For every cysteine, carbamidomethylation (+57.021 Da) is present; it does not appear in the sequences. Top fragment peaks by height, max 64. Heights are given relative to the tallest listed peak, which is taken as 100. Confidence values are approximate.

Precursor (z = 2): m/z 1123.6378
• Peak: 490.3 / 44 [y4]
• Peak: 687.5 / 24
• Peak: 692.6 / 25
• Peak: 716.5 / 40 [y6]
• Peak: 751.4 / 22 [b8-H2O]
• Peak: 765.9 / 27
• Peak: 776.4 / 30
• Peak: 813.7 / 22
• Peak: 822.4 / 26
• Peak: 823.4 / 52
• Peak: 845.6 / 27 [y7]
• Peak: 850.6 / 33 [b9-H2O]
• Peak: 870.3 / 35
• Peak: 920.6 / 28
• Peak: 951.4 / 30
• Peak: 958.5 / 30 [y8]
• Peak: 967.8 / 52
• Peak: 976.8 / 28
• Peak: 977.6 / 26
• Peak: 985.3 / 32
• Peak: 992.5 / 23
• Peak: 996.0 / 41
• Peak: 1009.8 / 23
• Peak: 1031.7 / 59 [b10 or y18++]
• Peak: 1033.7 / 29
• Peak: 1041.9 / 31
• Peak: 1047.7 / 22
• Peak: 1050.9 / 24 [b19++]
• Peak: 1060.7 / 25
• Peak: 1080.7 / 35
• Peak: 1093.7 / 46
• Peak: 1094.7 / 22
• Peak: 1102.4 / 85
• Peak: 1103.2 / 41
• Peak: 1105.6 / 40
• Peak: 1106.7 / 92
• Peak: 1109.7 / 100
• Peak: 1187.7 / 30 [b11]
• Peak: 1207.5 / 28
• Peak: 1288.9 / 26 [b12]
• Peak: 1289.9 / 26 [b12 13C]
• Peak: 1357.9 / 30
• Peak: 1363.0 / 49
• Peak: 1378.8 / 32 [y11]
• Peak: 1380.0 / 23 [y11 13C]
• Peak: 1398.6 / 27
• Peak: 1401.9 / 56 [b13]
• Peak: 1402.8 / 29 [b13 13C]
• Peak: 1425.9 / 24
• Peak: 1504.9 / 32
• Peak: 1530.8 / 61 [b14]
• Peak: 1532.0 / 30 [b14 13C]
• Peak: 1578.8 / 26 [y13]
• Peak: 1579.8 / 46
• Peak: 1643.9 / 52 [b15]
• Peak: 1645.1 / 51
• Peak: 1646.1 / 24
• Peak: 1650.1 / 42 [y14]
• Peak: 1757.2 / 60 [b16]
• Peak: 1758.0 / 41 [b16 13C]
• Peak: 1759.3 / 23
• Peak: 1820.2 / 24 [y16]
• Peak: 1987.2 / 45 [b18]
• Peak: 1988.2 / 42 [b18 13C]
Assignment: SPEIGLATVYRTLELLTELK (high)
Molecular formula: C102H172N24O32
Precursor error: +1.8 ppm
Bonds covered: 12 of 19
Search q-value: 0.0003
From protein: Ferric uptake regulation protein (fur, P54574)
Position in protein: 51-70
Precursor neutral mass: 2245.261 Da
Residues whose order the peaks leave open: S1-I4, G5-L6, T8-V9, Y10-R11, T17-E18

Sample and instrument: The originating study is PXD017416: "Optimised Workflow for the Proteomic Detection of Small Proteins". In terms of species, the sample is from Bacillus subtilis subsp. subtilis str. 168. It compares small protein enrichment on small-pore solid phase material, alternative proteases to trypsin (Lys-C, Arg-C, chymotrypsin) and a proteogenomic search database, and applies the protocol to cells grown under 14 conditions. Experimental condition: strain: 168 trp+; material: cells; extract: Lys-C digest; method: LTQ Orbitrap Elite, CID. The proteins had been digested by trypsin. Ions fragmented via CID. The fragment scans are low resolution (about ±0.5 m/z).